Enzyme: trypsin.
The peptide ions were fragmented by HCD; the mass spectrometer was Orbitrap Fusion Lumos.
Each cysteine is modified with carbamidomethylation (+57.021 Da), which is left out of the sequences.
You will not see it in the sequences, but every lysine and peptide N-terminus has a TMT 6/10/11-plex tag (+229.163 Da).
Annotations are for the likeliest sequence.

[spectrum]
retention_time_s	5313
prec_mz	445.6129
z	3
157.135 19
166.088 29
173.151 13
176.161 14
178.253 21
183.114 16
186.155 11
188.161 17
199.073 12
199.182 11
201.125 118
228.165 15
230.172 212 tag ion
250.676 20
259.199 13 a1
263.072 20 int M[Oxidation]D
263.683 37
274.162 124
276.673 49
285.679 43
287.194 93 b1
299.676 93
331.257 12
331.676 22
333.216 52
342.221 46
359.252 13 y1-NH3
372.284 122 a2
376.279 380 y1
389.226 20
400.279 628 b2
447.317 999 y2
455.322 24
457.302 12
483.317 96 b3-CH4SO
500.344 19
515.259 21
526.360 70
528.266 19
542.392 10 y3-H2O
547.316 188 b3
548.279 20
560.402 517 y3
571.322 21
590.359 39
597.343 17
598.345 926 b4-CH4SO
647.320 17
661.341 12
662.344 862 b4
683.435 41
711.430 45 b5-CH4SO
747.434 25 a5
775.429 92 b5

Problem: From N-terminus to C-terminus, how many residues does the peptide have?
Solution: 8 residues.

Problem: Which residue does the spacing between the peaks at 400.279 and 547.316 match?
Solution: A gap of 147.037 fits methionine (M) with oxidation, residue mass 147.035.

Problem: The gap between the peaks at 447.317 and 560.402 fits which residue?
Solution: Here the gap is 113.085, a match for leucine or isoleucine (L/I) with its residue mass of 113.084.

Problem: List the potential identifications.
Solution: GLM[Oxidation]DIIAK
Reliability: very strong